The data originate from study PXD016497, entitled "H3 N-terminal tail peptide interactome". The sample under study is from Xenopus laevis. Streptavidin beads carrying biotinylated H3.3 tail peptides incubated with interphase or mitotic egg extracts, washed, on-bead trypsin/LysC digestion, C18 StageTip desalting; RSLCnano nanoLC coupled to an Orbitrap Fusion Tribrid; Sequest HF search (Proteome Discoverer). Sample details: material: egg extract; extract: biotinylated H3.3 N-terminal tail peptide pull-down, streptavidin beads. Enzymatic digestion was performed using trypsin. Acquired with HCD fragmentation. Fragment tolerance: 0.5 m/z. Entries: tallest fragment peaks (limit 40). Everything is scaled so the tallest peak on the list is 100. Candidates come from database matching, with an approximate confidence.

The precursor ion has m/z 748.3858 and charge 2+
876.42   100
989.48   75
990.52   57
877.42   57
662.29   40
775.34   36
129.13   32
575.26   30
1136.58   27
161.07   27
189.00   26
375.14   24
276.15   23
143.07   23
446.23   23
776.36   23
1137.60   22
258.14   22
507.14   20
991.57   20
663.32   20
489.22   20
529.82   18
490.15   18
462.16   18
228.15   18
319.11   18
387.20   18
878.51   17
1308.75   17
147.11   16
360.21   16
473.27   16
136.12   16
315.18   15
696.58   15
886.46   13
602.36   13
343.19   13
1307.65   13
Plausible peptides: {"STGNFLTLSEAVEK": "very strong"}
Chemical formula: C65H106N16O24
Calculated monoisotopic mass: 1494.7566 Da
Precursor error: +0.3 ppm
Species: Xenopus laevis
Measured neutral mass: 1494.757 Da
Assigned peaks: 147.11 is y1, 276.15 is y2, 375.14 is y3, 446.23 is y4, 575.26 is y5, 662.29 is y6, 775.34 is y7, 876.42 is y8, 989.48 is y9, 1136.58 is y10, 1307.65 is y12, 189.00 is b2, 360.21 is b4, 507.14 is b5, 129.13 is y1-H2O, 258.14 is y2-H2O, 228.15 is b3-H2O, 343.19 is b4-NH3, 489.22 is b5-H2O, 602.36 is b6-H2O, 161.07 is a2, 663.32 is y6 M+1, 776.36 is y7 M+1, 877.42 is y8 M+1, 990.52 is y9 M+1, 1137.60 is y10 M+1